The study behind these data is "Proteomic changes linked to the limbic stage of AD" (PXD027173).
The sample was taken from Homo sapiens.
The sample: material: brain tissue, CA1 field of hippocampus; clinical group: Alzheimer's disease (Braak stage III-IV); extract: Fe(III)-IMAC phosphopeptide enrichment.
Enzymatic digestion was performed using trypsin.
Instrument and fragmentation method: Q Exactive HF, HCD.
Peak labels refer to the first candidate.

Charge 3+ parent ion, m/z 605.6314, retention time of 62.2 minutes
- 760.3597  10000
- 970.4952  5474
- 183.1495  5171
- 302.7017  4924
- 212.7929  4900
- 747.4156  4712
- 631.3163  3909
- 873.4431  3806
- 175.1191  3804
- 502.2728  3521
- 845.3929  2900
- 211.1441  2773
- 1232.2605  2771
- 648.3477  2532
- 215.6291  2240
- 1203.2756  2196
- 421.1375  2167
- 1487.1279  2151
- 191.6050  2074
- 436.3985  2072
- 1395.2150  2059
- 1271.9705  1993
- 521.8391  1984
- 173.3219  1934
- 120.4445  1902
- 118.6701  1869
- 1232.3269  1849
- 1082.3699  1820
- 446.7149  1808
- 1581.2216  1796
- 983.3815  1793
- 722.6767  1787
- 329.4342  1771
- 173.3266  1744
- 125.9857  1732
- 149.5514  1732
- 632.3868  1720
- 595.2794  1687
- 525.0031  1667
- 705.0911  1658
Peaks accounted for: y_6 at 760.3597, y_8 at 970.4952, b_7-H3PO4 at 747.4156, y_5 at 631.3163, y_7 at 873.4431, y_1 at 175.1191, y_4 at 502.2728, b_7 at 845.3929, b_6-H3PO4 at 648.3477
Proposed peptide: AKS[+79.9663]HLEVPLEENVNR - very strong, 99%
Mods: phosphorylation on S3
Chemical formula: C74H124N23O28P
Calculated monoisotopic mass: 1813.8724 Da
Precursor mass error: -0.0 ppm
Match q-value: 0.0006
Protein match: Coiled-coil domain-containing protein 124 (CCDC124, Q96CT7)
Residues: 120-134
Protein's organism: Homo sapiens
Order not fixed by the main ion series: A1-V7, N12-N14